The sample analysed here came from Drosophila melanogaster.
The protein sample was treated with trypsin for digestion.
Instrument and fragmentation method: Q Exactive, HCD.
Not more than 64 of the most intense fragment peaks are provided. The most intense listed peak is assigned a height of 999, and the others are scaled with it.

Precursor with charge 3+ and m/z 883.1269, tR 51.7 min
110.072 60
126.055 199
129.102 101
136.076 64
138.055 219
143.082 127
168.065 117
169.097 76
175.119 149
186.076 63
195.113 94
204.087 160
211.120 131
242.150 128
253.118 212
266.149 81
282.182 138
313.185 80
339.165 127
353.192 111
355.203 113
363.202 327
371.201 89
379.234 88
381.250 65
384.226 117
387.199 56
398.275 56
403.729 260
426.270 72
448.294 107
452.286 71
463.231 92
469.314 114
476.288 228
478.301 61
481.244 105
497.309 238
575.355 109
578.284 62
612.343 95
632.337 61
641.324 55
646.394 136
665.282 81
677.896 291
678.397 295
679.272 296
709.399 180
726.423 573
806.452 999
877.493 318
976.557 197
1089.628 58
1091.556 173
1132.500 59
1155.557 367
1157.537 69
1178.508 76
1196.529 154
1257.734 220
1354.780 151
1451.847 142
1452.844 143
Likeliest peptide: VSISM[Oxidation]GTAM[Oxidation]ASGAPPPAIVAPPPKPDR
Estimated probability: 0.90
Other possibilities: none found
Bonds covered: 10 of 26; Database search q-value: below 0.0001; Measured neutral mass: 2646.359 Da; Stretches of unproven order: V1-A13, P16-I18, P23-K24, P25-D26
Fragment assignments:
169.097 b2-H2O
175.119 y1
195.113 int. PP
266.149 int. APP
282.182 b3-H2O
355.203 y6^2
363.202 int. APPP
379.234 int. PPAI
381.250 int. PAIV
387.199 y3
403.729 y7^2
452.286 int. PAIVA
476.288 int. PPPAI
478.301 int. PPAIV
575.355 int. PPPAIV
612.343 y5
632.337 int. PPPKPD
677.896 y13^2
678.397 y13^2+i
709.399 y6
726.423 y14^2
806.452 y7
877.493 y8
976.557 y9
1178.508 b13-H2O
1196.529 b13
1257.734 y12
1354.780 y13
1451.847 y14
1452.844 y14+i